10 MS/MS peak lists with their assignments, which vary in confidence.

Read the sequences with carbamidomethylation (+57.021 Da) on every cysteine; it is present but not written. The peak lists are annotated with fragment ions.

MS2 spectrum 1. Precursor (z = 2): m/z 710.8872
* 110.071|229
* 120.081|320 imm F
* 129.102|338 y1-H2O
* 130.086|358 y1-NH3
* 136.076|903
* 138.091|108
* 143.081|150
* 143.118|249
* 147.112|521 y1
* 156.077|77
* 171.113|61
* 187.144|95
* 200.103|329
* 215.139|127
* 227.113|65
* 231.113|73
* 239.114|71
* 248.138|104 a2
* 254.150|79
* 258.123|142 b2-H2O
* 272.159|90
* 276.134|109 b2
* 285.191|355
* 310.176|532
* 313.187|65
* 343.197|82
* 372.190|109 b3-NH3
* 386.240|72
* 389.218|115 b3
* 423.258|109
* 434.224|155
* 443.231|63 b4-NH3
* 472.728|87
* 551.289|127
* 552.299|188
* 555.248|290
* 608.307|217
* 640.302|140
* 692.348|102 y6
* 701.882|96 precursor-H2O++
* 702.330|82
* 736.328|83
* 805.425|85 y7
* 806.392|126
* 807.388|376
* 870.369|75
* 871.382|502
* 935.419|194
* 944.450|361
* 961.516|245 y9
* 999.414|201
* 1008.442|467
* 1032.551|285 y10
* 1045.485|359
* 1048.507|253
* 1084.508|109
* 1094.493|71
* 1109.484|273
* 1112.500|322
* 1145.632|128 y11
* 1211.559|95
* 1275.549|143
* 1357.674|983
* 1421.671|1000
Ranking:
#1 QFIAGVITDIDTK, probability 99%

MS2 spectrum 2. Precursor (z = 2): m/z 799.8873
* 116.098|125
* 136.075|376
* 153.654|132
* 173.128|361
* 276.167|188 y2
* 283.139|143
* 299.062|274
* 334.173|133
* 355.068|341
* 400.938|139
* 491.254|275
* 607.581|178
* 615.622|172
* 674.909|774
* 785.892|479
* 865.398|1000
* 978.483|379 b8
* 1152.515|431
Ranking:
#1 GFITRHEHETDTR, probability 60%

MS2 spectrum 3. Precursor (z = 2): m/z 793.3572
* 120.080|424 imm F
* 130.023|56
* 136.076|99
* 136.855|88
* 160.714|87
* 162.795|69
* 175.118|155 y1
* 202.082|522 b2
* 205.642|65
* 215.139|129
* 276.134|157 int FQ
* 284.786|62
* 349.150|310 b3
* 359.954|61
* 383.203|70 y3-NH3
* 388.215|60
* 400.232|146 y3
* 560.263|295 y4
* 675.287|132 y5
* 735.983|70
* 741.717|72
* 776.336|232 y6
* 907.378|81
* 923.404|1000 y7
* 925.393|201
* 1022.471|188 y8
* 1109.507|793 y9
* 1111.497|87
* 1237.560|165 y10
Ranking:
#1 SNFQSVFTDCPQR, probability 99%

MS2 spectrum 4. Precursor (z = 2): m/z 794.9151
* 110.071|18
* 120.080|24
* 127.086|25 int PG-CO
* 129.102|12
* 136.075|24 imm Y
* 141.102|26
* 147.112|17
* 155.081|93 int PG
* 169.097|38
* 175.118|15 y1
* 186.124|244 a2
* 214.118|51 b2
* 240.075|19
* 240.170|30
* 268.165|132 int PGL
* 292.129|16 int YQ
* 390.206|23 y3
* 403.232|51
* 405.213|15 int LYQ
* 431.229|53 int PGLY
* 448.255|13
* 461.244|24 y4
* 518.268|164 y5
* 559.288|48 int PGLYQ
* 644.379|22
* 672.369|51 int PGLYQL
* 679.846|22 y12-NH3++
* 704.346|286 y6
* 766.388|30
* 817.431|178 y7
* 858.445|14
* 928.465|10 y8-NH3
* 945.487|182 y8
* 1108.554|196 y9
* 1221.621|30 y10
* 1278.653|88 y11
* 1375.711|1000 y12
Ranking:
#1 NVPGLYQLWGATNR, probability 99%

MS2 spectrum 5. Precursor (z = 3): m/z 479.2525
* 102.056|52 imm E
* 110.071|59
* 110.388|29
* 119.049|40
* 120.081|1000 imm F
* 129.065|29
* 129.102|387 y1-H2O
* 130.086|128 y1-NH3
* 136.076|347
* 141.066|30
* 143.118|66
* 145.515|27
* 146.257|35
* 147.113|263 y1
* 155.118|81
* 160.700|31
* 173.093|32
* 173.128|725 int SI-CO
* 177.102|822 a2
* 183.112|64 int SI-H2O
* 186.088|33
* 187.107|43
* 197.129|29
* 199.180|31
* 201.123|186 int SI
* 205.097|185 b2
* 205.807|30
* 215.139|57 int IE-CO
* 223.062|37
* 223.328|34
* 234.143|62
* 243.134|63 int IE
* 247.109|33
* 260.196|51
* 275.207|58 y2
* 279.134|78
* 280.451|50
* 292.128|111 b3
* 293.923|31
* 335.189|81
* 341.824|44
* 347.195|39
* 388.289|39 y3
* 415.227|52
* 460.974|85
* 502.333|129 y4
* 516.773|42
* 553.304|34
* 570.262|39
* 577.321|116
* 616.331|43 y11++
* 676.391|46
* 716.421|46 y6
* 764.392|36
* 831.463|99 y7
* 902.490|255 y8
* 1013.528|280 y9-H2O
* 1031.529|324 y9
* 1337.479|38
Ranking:
#1 GFSIEADDVNLKK, probability 99%

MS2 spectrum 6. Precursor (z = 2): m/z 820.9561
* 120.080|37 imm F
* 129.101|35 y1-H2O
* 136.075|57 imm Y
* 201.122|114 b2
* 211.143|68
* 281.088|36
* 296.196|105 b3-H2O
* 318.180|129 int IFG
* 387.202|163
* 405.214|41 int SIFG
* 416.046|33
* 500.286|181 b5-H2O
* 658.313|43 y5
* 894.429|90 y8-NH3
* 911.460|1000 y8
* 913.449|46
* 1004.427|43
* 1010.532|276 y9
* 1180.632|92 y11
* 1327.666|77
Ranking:
#1 LSIFGIVPGVSYNFK, probability 90%

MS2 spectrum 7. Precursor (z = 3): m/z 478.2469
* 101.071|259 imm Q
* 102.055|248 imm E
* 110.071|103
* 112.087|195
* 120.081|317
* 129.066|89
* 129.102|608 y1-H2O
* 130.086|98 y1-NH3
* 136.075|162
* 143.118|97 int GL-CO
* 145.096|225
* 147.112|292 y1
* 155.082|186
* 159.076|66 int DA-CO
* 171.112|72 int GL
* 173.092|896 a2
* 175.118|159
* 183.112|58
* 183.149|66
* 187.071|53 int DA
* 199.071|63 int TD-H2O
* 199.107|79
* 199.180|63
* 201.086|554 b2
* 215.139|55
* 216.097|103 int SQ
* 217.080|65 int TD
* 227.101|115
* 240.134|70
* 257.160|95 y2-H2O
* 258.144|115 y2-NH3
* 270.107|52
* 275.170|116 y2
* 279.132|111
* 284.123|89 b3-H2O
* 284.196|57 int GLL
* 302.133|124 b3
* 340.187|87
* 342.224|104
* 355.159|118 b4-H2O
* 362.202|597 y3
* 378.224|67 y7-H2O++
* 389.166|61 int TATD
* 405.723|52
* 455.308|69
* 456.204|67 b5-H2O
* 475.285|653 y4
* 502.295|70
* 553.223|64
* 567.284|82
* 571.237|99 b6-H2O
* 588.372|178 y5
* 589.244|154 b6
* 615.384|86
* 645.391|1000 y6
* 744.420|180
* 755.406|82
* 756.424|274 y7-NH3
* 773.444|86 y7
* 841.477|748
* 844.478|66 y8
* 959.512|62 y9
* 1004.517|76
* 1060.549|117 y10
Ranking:
#1 AETATDAQGLLSQK, probability 99%

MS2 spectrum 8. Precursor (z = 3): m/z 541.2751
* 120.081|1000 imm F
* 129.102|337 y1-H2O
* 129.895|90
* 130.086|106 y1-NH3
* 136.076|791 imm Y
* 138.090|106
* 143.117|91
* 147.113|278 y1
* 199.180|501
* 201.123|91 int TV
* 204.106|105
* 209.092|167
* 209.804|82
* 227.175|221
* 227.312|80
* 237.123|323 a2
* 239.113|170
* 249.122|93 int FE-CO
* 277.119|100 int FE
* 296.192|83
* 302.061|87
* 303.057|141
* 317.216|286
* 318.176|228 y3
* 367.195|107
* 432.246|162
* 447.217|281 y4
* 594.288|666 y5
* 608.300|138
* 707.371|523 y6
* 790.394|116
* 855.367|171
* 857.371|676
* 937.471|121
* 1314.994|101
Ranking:
#1 TYTTVSYVIFEGNK, probability 90%

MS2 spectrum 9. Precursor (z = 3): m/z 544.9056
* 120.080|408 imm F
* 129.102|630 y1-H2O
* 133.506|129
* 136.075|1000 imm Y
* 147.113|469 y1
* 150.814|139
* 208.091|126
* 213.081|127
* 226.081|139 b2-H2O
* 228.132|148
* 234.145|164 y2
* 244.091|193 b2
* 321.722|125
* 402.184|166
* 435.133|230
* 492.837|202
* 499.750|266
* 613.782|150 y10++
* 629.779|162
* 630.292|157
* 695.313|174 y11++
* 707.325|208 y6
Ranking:
#1 ENYDEKFTENESK, probability 90%

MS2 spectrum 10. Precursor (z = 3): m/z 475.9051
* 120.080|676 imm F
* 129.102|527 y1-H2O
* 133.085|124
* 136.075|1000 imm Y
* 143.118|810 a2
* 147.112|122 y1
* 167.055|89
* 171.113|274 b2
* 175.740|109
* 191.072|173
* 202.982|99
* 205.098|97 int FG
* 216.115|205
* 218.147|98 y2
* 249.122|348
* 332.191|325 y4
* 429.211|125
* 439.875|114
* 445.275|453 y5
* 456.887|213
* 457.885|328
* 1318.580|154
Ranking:
#1 AVFGEADYQLGGAK, probability 90%

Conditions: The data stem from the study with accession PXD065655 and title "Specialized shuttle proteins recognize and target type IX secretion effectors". Species of origin: Flavobacterium johnsoniae. Protease used: trypsin. Spectra from Q Exactive Plus. Multiply charged fragments may be listed at their singly charged m/z, since the data were charge-deconvoluted.